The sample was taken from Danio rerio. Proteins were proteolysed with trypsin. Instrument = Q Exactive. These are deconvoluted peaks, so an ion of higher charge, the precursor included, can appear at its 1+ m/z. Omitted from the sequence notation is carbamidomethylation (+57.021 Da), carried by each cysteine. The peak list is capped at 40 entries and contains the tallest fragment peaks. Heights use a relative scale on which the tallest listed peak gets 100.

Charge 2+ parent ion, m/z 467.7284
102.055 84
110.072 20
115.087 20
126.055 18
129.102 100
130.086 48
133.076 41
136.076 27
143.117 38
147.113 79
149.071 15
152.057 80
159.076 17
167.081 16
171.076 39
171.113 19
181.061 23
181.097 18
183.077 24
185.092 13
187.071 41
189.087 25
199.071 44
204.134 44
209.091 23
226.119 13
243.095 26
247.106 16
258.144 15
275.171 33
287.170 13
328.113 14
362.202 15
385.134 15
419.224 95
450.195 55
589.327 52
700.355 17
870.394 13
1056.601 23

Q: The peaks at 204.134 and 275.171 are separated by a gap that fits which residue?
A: The residue matching the gap of 71.037 is alanine (A), residue mass 71.037.

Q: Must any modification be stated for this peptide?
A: No modification to report.

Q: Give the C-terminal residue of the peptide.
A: K (lysine).

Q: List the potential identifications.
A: ESEGLGSAGK, 0.99

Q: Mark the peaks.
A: 129.102 [y1-H2O+], 419.224 [y5+], 102.055 [a1+], 147.113 [y1+], 589.327 [y7+], 130.086 [y1-NH3+], 199.071 [b2-H2O+], 204.134 [y2+], 187.071 [int(EG)], 143.117 [int(GL-CO)], 275.171 [y3+], 189.087 [a2+], 171.113 [int(GL)], 159.076 [int(SA)], 700.355 [y8-H2O+], 258.144 [y3-NH3+], 362.202 [y4+], 385.134 [b4-H2O+], 328.113 [b3-H2O+]

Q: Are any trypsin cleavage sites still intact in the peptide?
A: Missed cleavages: none.

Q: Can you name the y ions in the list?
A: y1, y2, y3, y4, y5 and y7.

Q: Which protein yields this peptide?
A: Intersectin-1 (itsn1, A0A8M2BIP7), residues 1087 to 1096.

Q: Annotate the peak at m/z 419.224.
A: m/z 419.224 is identified as y5+, representing the last 5 residues (GSAGK), charge 1+.